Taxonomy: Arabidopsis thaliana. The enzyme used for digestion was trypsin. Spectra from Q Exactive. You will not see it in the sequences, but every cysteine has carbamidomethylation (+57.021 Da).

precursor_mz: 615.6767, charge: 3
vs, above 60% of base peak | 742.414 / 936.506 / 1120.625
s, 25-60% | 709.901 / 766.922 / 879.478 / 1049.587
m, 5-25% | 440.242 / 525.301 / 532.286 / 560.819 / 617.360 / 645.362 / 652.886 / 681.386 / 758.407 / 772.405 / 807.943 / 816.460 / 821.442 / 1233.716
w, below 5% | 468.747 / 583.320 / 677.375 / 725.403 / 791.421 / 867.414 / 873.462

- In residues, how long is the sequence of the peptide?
  20 amino acid residues.

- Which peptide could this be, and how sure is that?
  1. VNVNGGAIAIGHPLGATGAR [99%]

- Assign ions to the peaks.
  440.242 -> y9++; 468.747 -> y10++; 525.301 -> y11++; 532.286 -> y6+; 560.819 -> y12++; 617.360 -> y13++; 645.362 -> y7+; 652.886 -> y14++; 677.375 -> b15-NH3++; 681.386 -> y15++; 709.901 -> y16++; 725.403 -> b8+; 742.414 -> y8+; 758.407 -> y17-NH3++; 766.922 -> y17++; 791.421 -> b18-H2O++; 807.943 -> y18-NH3++; 816.460 -> y18++; 873.462 -> y19++; 879.478 -> y9+; 936.506 -> y10+; 1049.587 -> y11+; 1120.625 -> y12+; 1233.716 -> y13+

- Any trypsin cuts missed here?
  None present.

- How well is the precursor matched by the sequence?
  The computed m/z is 615.6745; the error is therefore +3.6 ppm.

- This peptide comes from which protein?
  3-ketoacyl-CoA thiolase 5, peroxisomal (KAT5, Q570C8), residues 383 to 402; it is shared, with other genes numbering 3.

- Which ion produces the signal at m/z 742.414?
  The m/z 742.414 peak is y8+, meaning the last 8 residues (PLGATGAR), charge 1+.